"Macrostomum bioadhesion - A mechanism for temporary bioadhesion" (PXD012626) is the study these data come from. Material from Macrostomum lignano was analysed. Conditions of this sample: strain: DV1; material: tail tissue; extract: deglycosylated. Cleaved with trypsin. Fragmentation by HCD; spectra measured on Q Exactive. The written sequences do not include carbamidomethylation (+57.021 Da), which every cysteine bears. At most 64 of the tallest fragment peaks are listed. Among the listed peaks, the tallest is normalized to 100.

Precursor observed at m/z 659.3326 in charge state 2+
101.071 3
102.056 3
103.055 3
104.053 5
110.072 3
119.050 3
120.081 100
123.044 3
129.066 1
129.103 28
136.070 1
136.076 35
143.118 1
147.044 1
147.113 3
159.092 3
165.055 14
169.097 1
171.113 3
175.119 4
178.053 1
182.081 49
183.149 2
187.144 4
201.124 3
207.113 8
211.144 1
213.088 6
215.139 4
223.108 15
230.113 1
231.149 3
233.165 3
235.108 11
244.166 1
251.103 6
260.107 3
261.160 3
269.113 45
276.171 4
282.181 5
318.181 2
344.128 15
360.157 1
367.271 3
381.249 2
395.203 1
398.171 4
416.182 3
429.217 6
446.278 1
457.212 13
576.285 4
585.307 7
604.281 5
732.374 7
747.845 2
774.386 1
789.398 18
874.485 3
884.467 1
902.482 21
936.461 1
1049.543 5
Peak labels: 182.081 y1, 269.113 y2, 416.182 y3, 171.113 b2, 318.181 b3, 446.278 b4, 789.398 b7, 395.203 b7++, 902.482 b8, 1049.543 b9, 251.103 y2-H2O, 398.171 y3-H2O, 884.467 b8-H2O, 143.118 a2, 874.485 a8, 207.113 int(FS-CO), 213.088 int(PD), 233.165 int(LF-CO), 235.108 int(FS), 261.160 int(LF), 276.171 int(FK), 344.128 int(PDM), 360.157 int(DML), 457.212 int(PDML), 604.281 int(PDMLF), 104.053 immonium M, 120.081 immonium F, 136.076 immonium Y
Likeliest peptide: LGFKPDMLFSY, 0.99
PTMs: none | Formula: C64H92N12O16S | Monoisotopic mass: 1316.6475 Da | Precursor error: +2.4 ppm | Explained intensity: 71% | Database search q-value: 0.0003 | Order not fixed by the main ion series: L1-G2, P5-M7